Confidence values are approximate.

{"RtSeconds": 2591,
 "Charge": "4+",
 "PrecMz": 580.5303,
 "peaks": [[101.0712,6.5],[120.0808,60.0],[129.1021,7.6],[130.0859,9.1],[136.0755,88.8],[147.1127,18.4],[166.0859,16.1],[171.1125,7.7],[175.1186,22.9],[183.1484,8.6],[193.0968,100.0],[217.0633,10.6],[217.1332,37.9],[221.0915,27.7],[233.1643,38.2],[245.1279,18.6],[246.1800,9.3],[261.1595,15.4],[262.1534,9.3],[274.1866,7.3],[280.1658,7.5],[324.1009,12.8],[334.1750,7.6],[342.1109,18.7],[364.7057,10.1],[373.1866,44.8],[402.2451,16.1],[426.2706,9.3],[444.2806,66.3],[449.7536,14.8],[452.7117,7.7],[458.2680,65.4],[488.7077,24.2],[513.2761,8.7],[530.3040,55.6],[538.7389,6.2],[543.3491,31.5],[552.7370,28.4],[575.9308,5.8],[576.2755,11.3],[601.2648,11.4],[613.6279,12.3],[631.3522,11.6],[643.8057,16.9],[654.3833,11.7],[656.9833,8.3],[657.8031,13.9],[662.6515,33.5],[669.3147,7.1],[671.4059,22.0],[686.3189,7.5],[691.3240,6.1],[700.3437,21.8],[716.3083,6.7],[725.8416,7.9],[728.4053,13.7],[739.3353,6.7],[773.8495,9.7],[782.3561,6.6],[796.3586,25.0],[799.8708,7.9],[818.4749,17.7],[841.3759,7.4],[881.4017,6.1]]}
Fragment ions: {"immonium Q": 101.0712, "immonium F": 120.0808, "immonium Y": 136.0755, "y1": 175.1186, "a2": 193.0968, "b2": 221.0915, "y2": 274.1866, "b3": 334.1750, "y6^2": 364.7057, "y3": 402.2451, "y4-17": 513.2761, "y4": 530.3040, "precursor-17^4": 576.2755, "y5": 631.3522, "y6": 728.4053}
Candidate peptides:
- GYIFIQTDQPIYNPTQQVR and a calcium ion in place of two protons (+37.947 Da), position not fixed by the fragments: weak

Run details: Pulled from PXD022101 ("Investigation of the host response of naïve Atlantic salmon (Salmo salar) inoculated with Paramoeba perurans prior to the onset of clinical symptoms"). Species of origin: Salmo salar. Serum diluted in Tris/SDS buffer, reduced with DTT, FASP clean-up, iodoacetamide alkylation, trypsin digestion, C18 StageTip desalting; 60 min C18 nanoLC gradient, Q Exactive data-dependent top-12 HCD, label-free. Proteolytic enzyme: trypsin. The measurements used Q Exactive as the mass spectrometer and HCD for fragmentation.